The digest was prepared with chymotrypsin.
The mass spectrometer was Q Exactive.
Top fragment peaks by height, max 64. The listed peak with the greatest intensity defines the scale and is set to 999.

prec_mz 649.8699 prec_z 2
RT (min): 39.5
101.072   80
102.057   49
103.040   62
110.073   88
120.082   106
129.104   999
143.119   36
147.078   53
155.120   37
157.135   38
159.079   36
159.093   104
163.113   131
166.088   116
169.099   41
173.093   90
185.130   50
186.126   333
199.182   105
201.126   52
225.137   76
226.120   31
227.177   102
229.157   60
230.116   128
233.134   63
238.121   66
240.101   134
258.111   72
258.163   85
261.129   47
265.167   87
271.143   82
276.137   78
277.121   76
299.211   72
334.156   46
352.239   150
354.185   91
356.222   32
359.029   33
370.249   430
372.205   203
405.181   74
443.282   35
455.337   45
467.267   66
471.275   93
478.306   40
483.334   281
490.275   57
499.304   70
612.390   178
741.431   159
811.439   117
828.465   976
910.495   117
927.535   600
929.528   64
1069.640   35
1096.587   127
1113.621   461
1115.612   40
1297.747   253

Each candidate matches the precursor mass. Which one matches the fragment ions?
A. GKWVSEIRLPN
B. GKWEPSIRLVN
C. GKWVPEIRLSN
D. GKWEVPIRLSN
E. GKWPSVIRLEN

A
Matched b and y ions: 10 for A, 4 for B, 6 for C, 4 for D and 4 for E.

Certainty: 99%
Explained peaks: 102.057 imm. E, 159.093 imm. W, 169.099 b2-NH3, 186.126 b2, 230.116 y2, 271.143 b5-NH3^2, 372.205 b3, 443.282 a4, 471.275 b4, 499.304 y4, 612.390 y5, 741.431 y6, 811.439 y7-NH3, 828.465 y7, 927.535 y8, 1096.587 y9-NH3, 1113.621 y9